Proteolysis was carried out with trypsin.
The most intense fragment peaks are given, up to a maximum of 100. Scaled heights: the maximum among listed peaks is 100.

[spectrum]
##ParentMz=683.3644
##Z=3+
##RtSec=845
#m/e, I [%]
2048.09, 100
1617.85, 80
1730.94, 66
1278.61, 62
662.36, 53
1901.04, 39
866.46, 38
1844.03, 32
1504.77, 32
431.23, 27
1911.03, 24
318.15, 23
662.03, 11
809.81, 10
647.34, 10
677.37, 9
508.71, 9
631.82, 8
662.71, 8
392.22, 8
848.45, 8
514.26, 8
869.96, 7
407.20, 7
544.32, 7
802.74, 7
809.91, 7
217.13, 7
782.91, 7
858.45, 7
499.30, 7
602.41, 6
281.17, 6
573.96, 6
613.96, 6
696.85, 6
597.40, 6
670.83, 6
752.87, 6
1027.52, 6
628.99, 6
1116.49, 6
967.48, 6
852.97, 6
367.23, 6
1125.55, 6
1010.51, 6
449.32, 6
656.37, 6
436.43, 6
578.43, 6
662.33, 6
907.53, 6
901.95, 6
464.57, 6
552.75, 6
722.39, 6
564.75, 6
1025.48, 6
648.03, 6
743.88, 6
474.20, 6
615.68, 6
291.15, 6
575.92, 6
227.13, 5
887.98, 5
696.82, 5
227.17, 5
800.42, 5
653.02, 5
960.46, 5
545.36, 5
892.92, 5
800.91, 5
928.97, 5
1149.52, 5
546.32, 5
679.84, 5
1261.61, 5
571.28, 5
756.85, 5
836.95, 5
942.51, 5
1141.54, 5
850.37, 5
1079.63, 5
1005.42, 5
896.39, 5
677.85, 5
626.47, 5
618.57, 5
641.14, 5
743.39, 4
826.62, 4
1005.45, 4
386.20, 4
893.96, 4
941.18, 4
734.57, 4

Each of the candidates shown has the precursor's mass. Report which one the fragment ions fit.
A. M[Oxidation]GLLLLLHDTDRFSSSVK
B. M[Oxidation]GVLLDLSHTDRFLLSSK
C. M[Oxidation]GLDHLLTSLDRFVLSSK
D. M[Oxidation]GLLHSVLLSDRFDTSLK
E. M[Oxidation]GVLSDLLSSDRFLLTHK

It is A, M[Oxidation]GLLLLLHDTDRFSSSVK. For the b and y ions, the match counts are 14 for A, 3 for B, 4 for C, 9 for D and 2 for E.

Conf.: 99%
Peak identities: 1141.54 [y10], 571.28 [y10^2], 1278.61 [y11], 1504.77 [y13], 1617.85 [y14], 1730.94 [y15], 1844.03 [y16], 1901.04 [y17], 318.15 [b3], 431.23 [b4], 544.32 [b5], 907.53 [b8], 858.45 [b15^2], 901.95 [b16^2], 743.88 [y13-18^2], 800.42 [y14-18^2], 800.91 [y14-17^2], 942.51 [y17-17^2], 367.23 [b4-64], 662.03 [p-64^3], 677.37 [p-18^3], 2048.09 [p]